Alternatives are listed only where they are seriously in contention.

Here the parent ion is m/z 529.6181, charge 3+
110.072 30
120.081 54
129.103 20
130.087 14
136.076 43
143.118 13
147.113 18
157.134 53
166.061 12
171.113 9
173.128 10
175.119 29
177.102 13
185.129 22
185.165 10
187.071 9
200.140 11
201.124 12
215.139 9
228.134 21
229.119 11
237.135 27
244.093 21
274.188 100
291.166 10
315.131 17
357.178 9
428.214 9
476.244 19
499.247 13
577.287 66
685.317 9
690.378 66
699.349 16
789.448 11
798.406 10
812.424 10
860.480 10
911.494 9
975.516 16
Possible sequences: {"AIADGAIDAVITSDVR": 0.99}
Chemical formula: C67H115N19O25; Mass error: +0.8 ppm; Intensity explained: 61%; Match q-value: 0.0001; Neutral mass: 1585.832 Da; Stretches of unproven order: A1-I2, A3-G5, S13-D14
Ions assigned:
143.118	AV-28 internal
157.134	a_2
171.113	AV internal
175.119	y_1
185.129	b_2
187.071	AD internal
201.124	ID-28 internal
215.139	IT internal
229.119	ID internal
244.093	ADG internal
274.188	y_2
315.131	ADGA internal
357.178	IADG internal
428.214	b_5
476.244	y_4
499.247	b_6
577.287	y_5
690.378	y_6
789.448	y_7
798.406	b_9
860.480	y_8
975.516	y_9

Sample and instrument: The peptides come from proteins digested with trypsin. Fragmentation = HCD.